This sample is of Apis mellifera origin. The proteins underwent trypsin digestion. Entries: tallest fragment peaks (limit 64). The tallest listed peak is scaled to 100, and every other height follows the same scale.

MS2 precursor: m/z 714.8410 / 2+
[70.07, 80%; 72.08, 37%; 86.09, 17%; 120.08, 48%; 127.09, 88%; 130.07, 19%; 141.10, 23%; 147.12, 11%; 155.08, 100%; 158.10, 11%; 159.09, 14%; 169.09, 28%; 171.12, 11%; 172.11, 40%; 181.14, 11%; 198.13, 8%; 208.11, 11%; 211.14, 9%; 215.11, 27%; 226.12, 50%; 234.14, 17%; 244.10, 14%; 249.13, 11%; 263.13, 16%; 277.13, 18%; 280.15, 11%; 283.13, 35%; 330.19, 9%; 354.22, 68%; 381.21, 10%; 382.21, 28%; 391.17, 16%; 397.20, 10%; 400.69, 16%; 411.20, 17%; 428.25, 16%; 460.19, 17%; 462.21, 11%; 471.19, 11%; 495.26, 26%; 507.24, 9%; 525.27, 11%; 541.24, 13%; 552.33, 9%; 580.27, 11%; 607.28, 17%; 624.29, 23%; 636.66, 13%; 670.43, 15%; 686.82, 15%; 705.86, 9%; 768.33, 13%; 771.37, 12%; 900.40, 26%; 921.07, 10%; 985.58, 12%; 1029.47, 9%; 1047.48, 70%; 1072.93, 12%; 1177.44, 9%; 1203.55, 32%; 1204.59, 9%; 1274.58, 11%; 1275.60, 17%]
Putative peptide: GPAGVFEFENFSK - 0.99
Calculated mass: 1427.6721 Da; Precursor mass error: -3.3 ppm; Share of listed intensity explained: 61%; Bonds covered: 11 of 12; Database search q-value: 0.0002; Taxon: Apis mellifera; Measured neutral mass: 1427.667 Da; Specificity: one end was not made by the enzyme
Matched peaks: y1 at 147.12, y2 at 234.14, y3 at 381.21, y4 at 495.26, y5 at 624.29, y6 at 771.37, y7 at 900.40, y8 at 1047.48, y10 at 1203.55, y11 at 1274.58, b2 at 155.08, b3 at 226.12, b4 at 283.13, b5 at 382.21, y5-NH3 at 607.28, y8-H2O at 1029.47, b3-H2O at 208.11, a2 at 127.09, a3 at 198.13, a5 at 354.22, parent-H2O++ at 705.86, int FEN at 391.17, imm(P) at 70.07, imm(V) at 72.08, imm(F) at 120.08, y11 iso1 at 1275.60